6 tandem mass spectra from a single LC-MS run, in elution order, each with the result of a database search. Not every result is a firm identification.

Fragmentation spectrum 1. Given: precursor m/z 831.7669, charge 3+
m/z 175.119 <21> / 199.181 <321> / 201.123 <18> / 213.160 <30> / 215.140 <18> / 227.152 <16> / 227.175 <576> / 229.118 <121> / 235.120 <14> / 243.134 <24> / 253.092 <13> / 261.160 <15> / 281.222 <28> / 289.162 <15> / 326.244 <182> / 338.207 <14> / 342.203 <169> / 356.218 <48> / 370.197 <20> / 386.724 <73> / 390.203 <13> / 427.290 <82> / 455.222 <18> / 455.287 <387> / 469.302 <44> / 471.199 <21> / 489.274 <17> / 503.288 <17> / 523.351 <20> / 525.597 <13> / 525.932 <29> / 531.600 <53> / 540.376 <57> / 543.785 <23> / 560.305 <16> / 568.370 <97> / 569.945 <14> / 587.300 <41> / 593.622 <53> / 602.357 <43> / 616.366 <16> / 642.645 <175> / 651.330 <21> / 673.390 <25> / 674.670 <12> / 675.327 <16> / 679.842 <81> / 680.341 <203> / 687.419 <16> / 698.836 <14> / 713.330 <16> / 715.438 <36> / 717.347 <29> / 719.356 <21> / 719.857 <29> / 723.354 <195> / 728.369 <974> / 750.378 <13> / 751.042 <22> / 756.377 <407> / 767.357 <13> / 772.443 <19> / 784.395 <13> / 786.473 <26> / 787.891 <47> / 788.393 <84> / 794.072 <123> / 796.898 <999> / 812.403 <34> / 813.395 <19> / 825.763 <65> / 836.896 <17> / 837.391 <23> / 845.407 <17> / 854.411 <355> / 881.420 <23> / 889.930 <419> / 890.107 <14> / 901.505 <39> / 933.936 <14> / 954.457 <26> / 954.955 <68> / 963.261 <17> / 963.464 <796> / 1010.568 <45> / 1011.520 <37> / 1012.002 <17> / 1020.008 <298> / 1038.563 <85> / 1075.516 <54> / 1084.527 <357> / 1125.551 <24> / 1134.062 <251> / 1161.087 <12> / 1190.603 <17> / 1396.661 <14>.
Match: LLVEIFADHPGQSGGAEAAGGGK[+42.0470]GGR (likely)
Measured neutral mass: 2492.279 Da
What each peak is: 175.119: y1, 199.181: a2, 201.123: internal VE-CO, 213.160: internal LV, 215.140: internal EI-CO, 227.175: b2, 229.118: internal VE, 235.120: internal HP, 243.134: internal EI, 253.092: internal DH, 261.160: internal IF, 289.162: y3, 326.244: b3, 342.203: internal LVE, 386.724: y9^2, 390.203: internal EIF, 427.290: a4, 455.287: b4, 471.199: internal FADH, 489.274: internal VEIF, 540.376: a5, 543.785: y13^2, 568.370: b5, 587.300: y14^2, 651.330: y15^2, 679.842: y16^2, 715.438: b6, 719.356: y17-H2O^2, 719.857: y17-NH3^2, 723.354: y23^3, 728.369: y17^2, 756.377: y24^3, 772.443: y9, 786.473: b7, 788.393: b16-NH3^2, 794.072: y25^3, 825.763: precursor-H2O^3, 845.407: y19-H2O^2, 854.411: y19^2, 881.420: y20-NH3^2, 889.930: y20^2, 901.505: b8, 954.457: y21-H2O^2, 954.955: y21-NH3^2, 963.464: y21^2, 1010.568: a9, 1020.008: y22^2, 1038.563: b9, 1075.516: y23-H2O^2, 1084.527: y23^2, 1125.551: y24-NH3^2, 1134.062: y24^2, 1190.603: y25^2

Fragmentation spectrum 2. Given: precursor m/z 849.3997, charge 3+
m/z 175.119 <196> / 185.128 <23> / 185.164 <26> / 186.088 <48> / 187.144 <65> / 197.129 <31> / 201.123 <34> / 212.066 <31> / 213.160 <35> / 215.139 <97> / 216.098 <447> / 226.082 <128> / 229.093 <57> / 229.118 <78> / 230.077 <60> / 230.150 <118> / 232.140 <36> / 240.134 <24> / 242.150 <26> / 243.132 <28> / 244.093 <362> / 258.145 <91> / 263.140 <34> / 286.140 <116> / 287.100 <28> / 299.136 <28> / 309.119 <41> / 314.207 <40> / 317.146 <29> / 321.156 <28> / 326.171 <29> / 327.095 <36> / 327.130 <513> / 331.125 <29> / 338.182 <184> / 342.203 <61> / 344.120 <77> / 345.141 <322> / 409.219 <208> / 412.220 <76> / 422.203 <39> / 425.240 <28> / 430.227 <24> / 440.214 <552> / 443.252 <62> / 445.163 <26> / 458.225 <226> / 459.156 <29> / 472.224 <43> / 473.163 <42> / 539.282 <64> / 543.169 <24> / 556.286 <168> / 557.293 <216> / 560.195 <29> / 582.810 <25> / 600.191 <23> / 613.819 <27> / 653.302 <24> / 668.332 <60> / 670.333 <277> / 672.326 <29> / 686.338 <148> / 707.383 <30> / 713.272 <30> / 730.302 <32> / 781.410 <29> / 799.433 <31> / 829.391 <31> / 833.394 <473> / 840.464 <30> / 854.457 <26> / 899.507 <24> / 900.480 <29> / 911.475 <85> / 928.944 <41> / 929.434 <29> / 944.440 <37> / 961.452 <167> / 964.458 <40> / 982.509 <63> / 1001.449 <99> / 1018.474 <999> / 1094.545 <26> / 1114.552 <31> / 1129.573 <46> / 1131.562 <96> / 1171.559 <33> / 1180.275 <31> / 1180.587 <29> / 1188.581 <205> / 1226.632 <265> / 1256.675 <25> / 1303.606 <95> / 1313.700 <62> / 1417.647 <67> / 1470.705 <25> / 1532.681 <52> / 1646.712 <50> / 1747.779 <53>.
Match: [+57.0215]-DATIVELTNDNDGLGQYNFAYR (likely)
Measured neutral mass: 2545.177 Da
What each peak is: 175.119: y1, 185.164: internal IV-CO, 186.088: internal GQ, 187.144: internal TI-CO, 197.129: internal TI-H2O, 201.123: internal VE-CO, 213.160: internal IV, 215.139: internal TI, 216.098: a2, 226.082: b2-H2O, 229.118: internal VE, 230.077: internal ND, 243.132: internal EL, 244.093: b2, 286.140: internal DGL, 287.100: internal NDG, 314.207: internal TIV, 317.146: a3, 321.156: y2-NH3, 327.130: b3-H2O, 331.125: internal TND, 338.182: y2, 342.203: internal IVE, 344.120: internal NDN, 345.141: b3, 409.219: y3, 430.227: a4, 440.214: b4-H2O, 443.252: internal TIVE, 458.225: b4, 539.282: b5-H2O, 556.286: y4, 557.293: b5, 653.302: y5-NH3, 668.332: b6-H2O, 670.333: y5, 686.338: b6, 781.410: b7-H2O, 833.394: y6, 961.452: y7, 1001.449: y8-NH3, 1018.474: y8, 1131.562: y9, 1171.559: y10-NH3, 1188.581: y10, 1303.606: y11, 1417.647: y12, 1532.681: y13, 1646.712: y14, 1747.779: y15

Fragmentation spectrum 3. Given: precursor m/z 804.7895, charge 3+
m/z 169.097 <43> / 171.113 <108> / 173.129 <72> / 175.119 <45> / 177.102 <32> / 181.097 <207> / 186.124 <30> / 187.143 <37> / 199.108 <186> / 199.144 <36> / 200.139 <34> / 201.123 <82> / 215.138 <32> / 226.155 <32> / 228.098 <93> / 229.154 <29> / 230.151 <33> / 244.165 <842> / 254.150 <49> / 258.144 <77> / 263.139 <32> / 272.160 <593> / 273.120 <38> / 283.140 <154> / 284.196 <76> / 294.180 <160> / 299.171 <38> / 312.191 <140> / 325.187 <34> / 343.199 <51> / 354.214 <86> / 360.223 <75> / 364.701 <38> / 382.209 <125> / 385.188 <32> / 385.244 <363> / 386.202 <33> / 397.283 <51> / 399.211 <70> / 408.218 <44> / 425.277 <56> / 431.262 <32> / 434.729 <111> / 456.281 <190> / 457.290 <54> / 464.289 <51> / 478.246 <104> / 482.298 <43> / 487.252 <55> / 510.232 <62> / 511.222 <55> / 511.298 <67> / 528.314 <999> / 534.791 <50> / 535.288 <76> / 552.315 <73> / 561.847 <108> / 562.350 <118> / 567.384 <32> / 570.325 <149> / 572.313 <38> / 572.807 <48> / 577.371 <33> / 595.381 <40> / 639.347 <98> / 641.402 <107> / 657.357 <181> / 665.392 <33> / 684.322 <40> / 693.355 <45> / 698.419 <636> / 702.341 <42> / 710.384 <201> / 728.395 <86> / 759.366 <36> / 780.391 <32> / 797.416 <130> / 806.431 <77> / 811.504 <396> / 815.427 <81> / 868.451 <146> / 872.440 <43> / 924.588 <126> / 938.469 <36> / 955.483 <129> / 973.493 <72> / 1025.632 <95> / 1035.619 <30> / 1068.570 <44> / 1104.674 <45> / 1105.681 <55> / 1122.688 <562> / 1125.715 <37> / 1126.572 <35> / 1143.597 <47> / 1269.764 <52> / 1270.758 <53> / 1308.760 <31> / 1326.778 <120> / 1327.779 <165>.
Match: [+57.0215]-TILANSASASIGFPTILGLPANVK (likely)
Measured neutral mass: 2411.347 Da
What each peak is: 169.097: internal PA, 171.113: internal IG, 173.129: internal SI-CO, 181.097: internal PT-H2O, 187.143: internal TI-CO, 199.108: internal PT, 201.123: internal SI, 215.138: internal TI, 229.154: y2-NH3, 244.165: a2, 254.150: b2-H2O, 258.144: internal SIG, 272.160: b2, 273.120: internal ANS, 283.140: internal PAN, 284.196: internal ILG, 294.180: internal PTI-H2O, 299.171: internal LAN, 312.191: internal PTI, 343.199: y3-NH3, 360.223: y3, 382.209: internal PANV, 385.244: b3, 386.202: internal LANS, 397.283: internal ILGL, 425.277: internal PTIL, 431.262: y4, 456.281: b4, 482.298: internal PTILG, 528.314: y5, 552.315: b5-H2O, 561.847: y11^2, 562.350: y11^2+i, 570.325: b5, 595.381: internal PTILGL, 639.347: b6-H2O, 641.402: y6, 657.357: b6, 698.419: y7, 710.384: b7-H2O, 728.395: b7, 797.416: b8-H2O, 811.504: y8, 815.427: b8, 868.451: b9-H2O, 924.588: y9, 955.483: b10-H2O, 973.493: b10, 1025.632: y10, 1068.570: b11-H2O, 1104.674: y11-H2O, 1105.681: y11-H2O+i, 1122.688: y11, 1126.572: b12-NH3, 1143.597: b12, 1269.764: y12, 1270.758: y12+i, 1308.760: y13-H2O, 1326.778: y13, 1327.779: y13+i

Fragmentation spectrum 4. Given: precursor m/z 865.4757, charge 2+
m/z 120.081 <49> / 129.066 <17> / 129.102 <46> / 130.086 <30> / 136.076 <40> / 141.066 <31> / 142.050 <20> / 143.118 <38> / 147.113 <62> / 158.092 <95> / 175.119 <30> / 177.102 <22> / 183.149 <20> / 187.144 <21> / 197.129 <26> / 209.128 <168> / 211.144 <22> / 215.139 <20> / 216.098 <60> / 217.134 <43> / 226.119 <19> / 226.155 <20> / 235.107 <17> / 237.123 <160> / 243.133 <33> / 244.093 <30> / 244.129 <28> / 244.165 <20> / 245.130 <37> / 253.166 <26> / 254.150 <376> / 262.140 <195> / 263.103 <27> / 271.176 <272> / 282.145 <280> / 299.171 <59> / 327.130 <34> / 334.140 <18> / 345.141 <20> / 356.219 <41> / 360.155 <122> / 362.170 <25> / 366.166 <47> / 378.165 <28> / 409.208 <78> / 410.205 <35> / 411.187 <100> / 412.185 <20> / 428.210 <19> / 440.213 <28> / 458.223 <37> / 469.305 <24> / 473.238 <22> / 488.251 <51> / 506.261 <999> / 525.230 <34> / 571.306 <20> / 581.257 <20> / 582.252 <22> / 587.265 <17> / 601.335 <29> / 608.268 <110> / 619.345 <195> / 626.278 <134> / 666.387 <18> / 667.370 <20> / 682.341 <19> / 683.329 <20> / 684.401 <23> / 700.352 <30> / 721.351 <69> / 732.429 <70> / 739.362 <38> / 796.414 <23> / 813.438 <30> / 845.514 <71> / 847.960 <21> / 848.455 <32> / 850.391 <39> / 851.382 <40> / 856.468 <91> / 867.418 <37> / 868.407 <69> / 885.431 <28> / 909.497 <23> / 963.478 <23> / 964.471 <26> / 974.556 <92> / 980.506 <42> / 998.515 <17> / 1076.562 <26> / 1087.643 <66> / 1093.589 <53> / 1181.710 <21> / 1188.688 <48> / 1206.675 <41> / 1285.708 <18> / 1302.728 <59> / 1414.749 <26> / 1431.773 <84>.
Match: unidentified
Measured neutral mass: 1728.937 Da

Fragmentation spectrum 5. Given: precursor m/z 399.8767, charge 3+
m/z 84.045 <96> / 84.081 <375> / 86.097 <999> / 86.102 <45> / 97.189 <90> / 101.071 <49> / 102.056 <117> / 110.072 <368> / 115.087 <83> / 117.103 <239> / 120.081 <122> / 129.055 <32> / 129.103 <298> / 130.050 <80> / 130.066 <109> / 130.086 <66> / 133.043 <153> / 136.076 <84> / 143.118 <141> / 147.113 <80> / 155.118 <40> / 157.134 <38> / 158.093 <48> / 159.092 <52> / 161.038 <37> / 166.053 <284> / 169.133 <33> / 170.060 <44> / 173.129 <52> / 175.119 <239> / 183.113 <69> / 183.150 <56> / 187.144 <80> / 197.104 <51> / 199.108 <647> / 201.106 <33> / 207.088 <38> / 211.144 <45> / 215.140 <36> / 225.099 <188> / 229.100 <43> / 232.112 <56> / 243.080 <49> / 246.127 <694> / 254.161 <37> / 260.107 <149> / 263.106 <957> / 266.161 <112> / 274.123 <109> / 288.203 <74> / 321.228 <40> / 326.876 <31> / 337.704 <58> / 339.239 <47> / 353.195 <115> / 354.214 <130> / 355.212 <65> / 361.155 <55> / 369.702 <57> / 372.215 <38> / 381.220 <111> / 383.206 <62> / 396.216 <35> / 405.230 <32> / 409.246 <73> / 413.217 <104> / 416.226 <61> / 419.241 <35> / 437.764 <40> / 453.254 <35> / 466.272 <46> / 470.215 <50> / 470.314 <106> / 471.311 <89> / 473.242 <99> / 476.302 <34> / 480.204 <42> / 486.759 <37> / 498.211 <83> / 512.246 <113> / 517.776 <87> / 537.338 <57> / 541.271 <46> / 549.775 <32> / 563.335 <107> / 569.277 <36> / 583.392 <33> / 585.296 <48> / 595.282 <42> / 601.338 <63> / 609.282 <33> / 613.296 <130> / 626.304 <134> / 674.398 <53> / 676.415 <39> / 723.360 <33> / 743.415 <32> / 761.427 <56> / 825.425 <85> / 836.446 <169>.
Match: VC[+57.0215]ISHKPLPM[+15.9949] (confident)
Formula: C52H88N14O14S2
Mass error: +3.1 ppm
Share of listed intensity explained: 47%
Protein match: Vitellogenin B (A0A4Y5R7W2)
Measured neutral mass: 1196.608 Da
What each peak is: 84.081: imm. K-NH3, 86.097: imm. L/I, 102.056: y1-CH4SO, 110.072: imm. H, 133.043: imm. C(cam), 166.053: y1, 199.108: y2-CH4SO, 232.112: a2, 260.107: b2, 263.106: y2, 337.704: y6-CH4SO^2, 339.239: internal KPL, 353.195: internal SHK, 361.155: internal C[+57.0215]IS, 369.702: y6^2, 381.220: y7-CH4SO^2, 409.246: y4-CH4SO, 413.217: y7^2, 473.242: y4, 498.211: internal C[+57.0215]ISH, 517.776: y9-CH4SO^2, 537.338: y5-CH4SO, 549.775: y9^2, 601.338: y5, 674.398: y6-CH4SO, 761.427: y7-CH4SO, 825.425: y7

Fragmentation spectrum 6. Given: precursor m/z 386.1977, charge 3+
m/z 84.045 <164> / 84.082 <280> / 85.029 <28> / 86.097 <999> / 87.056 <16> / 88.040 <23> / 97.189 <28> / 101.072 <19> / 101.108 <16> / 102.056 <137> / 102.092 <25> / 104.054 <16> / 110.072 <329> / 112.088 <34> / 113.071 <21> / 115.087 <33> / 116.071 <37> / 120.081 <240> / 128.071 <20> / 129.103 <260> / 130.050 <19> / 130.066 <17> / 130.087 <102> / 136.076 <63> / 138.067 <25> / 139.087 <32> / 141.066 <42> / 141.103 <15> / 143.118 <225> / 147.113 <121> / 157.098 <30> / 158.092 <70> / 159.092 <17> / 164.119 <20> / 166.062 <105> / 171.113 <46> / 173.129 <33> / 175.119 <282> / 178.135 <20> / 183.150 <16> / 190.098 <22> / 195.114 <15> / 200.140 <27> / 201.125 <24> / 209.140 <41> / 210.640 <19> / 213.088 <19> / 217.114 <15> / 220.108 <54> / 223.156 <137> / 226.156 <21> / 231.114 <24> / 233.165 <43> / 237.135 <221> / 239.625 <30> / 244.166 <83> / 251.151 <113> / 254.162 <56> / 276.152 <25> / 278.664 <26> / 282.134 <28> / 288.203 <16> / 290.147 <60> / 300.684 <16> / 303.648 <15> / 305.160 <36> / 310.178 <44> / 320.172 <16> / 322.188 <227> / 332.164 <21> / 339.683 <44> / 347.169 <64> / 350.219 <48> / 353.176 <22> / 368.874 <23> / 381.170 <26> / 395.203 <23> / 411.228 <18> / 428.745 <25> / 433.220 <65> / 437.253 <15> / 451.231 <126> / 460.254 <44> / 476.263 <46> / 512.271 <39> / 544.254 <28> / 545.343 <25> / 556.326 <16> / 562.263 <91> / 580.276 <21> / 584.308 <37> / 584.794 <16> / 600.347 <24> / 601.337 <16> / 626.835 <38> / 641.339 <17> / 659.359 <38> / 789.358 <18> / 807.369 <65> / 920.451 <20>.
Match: VHISGTE[-18.0106]EFR (possible) or VHISGT[-18.0106]EEFR (unlikely) or VHISGTEE[-18.0106]FR (unlikely) or VHIS[-18.0106]GTEEFR (unlikely)
Positional isomers that this scan does not fully resolve.
Protein match: Putative defense protein (Q25313)
Measured neutral mass: 1155.571 Da
What each peak is, taking the likeliest candidate: 84.045: imm. E-H2O, 86.097: imm. L/I, 102.056: imm. E, 110.072: imm. H, 112.088: imm. R-NH3, 120.081: imm. F, 158.092: y1-NH3, 173.129: internal IS-CO, 175.119: y1, 201.125: internal IS, 209.140: a2, 213.088: internal TE[-18.0106], 217.114: y3-H2O^2, 223.156: internal HI-CO, 237.135: b2, 251.151: internal HI, 305.160: y2-NH3, 322.188: y2, 350.219: b3, 353.176: y9^3, 395.203: internal HISG, 433.220: y3-H2O, 437.253: b4, 451.231: y3, 476.263: b5-H2O, 544.254: y4-H2O, 562.263: y4, 789.358: y7-H2O, 807.369: y7, 920.451: y8

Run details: Six edible insect species were profiled by nanoflow LC-MS/MS to build homology-based protein databases and detect allergens. The design compares species rather than treatments. Sample details: material: dried whole insect powder. The enzyme used for digestion was trypsin. Measurements were performed with Q Exactive HF as the instrument.